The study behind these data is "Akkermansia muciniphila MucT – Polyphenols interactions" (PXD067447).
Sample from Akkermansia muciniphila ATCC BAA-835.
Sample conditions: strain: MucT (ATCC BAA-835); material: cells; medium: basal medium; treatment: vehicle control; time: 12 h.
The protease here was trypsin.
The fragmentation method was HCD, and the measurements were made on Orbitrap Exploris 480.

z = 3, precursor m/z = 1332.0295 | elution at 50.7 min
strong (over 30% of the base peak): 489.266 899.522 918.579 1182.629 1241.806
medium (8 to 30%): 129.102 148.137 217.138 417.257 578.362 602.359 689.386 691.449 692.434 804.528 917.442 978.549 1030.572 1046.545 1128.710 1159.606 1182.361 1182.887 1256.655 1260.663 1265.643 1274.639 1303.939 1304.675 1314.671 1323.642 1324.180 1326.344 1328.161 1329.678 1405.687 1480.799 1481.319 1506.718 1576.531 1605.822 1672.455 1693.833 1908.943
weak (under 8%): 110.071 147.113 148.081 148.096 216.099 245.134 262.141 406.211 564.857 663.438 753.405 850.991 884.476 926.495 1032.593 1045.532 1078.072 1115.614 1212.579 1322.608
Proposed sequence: ILTLHLINPLITTQEEGSISQSVTMDEMPLSINLDK
Est. probability: 0.99
Modifications: none | Chemical formula: C174H293N43O59S2 | Theoretical neutral mass: 3993.0690 Da | Error: -0.6 ppm | Matched intensity: 58% | Cleavages seen: 18 of 35 | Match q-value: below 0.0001 | Source protein: Permease YjgP/YjgQ family protein (Amuc_0318, B2UMV4) | Position in protein: 203-238 | Neutral mass: 3993.067 Da
Peaks accounted for:
147.113	y1
262.141	y2
489.266	y4
245.134	y4++
602.359	y5
689.386	y6
899.522	y8
1030.572	y9
1159.606	y10
1274.639	y11
1405.687	y12
1506.718	y13
578.362	b5
691.449	b6
804.528	b7
918.579	b8
1128.710	b10
564.857	b10++
1241.806	b11
850.991	b15++
129.102	y1-H2O
1045.532	y19-H2O++
978.549	b18-H2O++
1326.344	parent-NH3+++
216.099	int. SQ
110.071	imm H